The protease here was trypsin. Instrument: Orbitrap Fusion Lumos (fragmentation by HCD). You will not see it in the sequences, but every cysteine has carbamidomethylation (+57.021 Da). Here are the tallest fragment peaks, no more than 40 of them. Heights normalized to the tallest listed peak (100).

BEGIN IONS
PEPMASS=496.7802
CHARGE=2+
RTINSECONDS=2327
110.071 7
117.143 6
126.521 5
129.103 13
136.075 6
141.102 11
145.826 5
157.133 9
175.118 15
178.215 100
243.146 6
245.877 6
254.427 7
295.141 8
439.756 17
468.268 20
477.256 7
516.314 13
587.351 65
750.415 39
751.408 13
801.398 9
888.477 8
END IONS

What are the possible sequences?
K[GG]YAEVLR
How sure: firm

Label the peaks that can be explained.
175.12 y1; 516.31 y4; 587.35 y5; 750.42 y6; 801.40 b6-NH3; 136.08 imm Y

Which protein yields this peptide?
Peptidyl-prolyl cis-trans isomerase D (PPID, Q08752), residues 245 to 251.

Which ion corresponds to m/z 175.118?
m/z 175.118 corresponds to y1, i.e. the last residue (R), charge 1+.

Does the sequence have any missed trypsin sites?
None.

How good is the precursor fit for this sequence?
The error is +0.8 ppm, given a calculated m/z of 496.7798.